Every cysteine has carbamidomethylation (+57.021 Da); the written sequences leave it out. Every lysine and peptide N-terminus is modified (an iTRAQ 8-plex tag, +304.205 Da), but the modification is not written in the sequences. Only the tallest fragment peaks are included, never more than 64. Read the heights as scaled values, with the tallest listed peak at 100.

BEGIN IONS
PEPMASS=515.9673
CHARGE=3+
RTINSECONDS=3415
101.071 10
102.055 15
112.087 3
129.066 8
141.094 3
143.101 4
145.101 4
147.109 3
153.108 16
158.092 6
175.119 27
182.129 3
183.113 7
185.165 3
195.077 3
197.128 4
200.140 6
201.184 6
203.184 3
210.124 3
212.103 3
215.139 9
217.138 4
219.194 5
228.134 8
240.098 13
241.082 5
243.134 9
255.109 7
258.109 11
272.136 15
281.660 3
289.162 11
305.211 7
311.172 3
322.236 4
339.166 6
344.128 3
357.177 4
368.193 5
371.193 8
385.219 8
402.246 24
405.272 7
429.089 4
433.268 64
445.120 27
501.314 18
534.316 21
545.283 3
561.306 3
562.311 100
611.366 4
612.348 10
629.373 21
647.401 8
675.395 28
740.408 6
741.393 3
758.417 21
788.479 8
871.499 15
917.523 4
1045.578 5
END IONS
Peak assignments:
mz,ion
101.071,Imm-Q
102.055,Imm-E
112.087,Imm-R-NH3
158.092,y1-NH3
175.119,y1
200.140,internal-QV-CO
215.139,internal-EI-CO
228.134,internal-QV
240.098,internal-EQ-H2O
243.134,internal-EI
258.109,internal-EQ
272.136,y2-NH3
289.162,y2
305.211,intact tag
339.166,internal-EQV-H2O
357.177,internal-EQV
371.193,y6-NH3^2
385.219,y3-NH3
402.246,y3
405.272,a1
433.268,b1
501.314,y4
534.316,a2
545.283,b2-NH3
562.311,b2
612.348,y5-NH3
629.373,y5
647.401,a3
675.395,b3
740.408,y6-H2O
741.393,y6-NH3
758.417,y6
788.479,b4
871.499,y7
917.523,b5
1045.578,b6
Call: QEILEQVLNR
Reliability: 99%
Monoisotopic mass: 1544.8829 Da | Mass error: -1.8 ppm | Intensity explained: 78% | Bonds covered: 9 of 9 | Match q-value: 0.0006 | Protein match: FA complementation group I (Fanci, D3Z840) | Position in protein: 438-447

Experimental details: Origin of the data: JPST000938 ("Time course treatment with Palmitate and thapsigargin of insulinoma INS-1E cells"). organism=Rattus rattus. Rat INS-1E insulinoma cells were treated with palmitate or thapsigargin over a time course (0, 4, 16, 24 h) in biological duplicate, each set labelled with iTRAQ 8-plex. The study maps the beta-cell proteome response to lipotoxicity and ER stress. Sample details: material: INS-1E insulinoma cells; strain: INS-1E. Cleavage enzyme: trypsin. Acquisition details: instrument LTQ Orbitrap Velos, fragmentation HCD.